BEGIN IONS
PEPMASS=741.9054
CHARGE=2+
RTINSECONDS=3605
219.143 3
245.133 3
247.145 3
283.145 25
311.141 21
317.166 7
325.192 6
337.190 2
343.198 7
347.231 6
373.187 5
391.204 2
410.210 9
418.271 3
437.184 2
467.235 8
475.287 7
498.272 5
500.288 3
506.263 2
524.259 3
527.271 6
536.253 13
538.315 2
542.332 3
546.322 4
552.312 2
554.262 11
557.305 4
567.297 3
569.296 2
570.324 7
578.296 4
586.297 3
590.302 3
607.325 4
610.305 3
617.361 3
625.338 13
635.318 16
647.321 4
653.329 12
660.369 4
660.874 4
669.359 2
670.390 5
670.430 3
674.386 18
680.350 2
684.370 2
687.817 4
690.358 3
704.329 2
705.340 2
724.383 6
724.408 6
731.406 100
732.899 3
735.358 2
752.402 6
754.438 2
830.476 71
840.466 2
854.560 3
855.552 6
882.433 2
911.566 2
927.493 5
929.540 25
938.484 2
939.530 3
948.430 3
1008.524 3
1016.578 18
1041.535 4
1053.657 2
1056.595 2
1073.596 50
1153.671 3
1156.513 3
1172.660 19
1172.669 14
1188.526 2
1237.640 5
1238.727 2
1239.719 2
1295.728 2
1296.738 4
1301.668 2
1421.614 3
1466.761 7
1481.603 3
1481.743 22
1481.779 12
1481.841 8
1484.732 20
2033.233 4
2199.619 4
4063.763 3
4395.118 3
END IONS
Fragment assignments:
347.231	y3
418.271	y4
475.287	y5
546.322	y6
617.361	y7
674.386	y8
731.406	y9
830.476	y10
929.540	y11
1016.578	y12
1073.596	y13
1172.660	y14
660.369	y15 2+
311.141	b2
410.210	b3
467.235	b4
554.262	b5
653.329	b6
752.402	b7
1008.524	b11
536.253	b5-H2O
635.318	b6-H2O
283.145	a2
625.338	a6
724.408	a7
732.899	p-H2O 2+
247.145	internal-FV
343.198	internal-VGSV
660.874	y15 2+ isotope
Top candidate: YFVGSVVGGAAGALSK [high]
Modified residues: none
Formula: C68H107N17O20
Precursor mass error: +5.7 ppm
Intensity explained: 62%
Bond coverage: 13 of 15
Order taken from the database: L14-K16

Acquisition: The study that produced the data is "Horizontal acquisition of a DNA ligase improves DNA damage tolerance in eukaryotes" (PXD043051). Sampled organism(s): Adineta vaga. Sample conditions: material: whole animal soluble protein extract. The digest was prepared with trypsin. Acquisition was done on timsTOF Pro.